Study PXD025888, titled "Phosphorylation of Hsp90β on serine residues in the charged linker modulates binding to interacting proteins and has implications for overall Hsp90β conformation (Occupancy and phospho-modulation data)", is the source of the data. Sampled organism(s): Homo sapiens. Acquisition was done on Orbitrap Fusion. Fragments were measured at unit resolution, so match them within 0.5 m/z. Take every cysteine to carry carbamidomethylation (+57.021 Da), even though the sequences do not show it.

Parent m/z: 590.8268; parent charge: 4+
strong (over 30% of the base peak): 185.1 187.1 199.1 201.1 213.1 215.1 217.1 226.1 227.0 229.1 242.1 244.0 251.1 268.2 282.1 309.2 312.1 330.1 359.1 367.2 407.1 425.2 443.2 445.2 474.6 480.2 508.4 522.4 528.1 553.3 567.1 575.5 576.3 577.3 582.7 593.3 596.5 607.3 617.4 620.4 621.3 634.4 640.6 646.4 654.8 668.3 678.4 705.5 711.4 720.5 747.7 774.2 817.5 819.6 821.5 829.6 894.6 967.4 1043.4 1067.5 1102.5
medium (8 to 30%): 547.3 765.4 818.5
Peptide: DQDTLIQHGIHDGLTVHLVIK[+8.0142]
Reliability: firm
Could also be: -
Chemical formula: C98[13C]6H170N28[15N]2O32
Backbone bonds with an ion: 12 of 20
Protein match: Ubiquilin-2 (UBQLN2, Q9UHD9)
Location: 83-103
Residues whose order the peaks leave open: D1-Q2, T4-L5, I6-Q7, G9-I10, D12-L14, T15-V16, I20-K21
Peak annotations:
| m/z | ion |
|---|---|
| 774.2 | y14++ |
| 244.0 | b2+ |
| 617.4 | y5+ |
| 817.5 | y7+ |
| 268.2 | y2+ |
| 705.5 | y13++ |
| 894.6 | y16++ |
| 480.2 | y4+ |
| 367.2 | y3+ |
| 620.4 | y11++ |
| 1102.5 | y10+ |
| 359.1 | b3+ |
| 818.5 | y7+ isotope |
| 765.4 | y14-NH3++ or y14-H2O++ |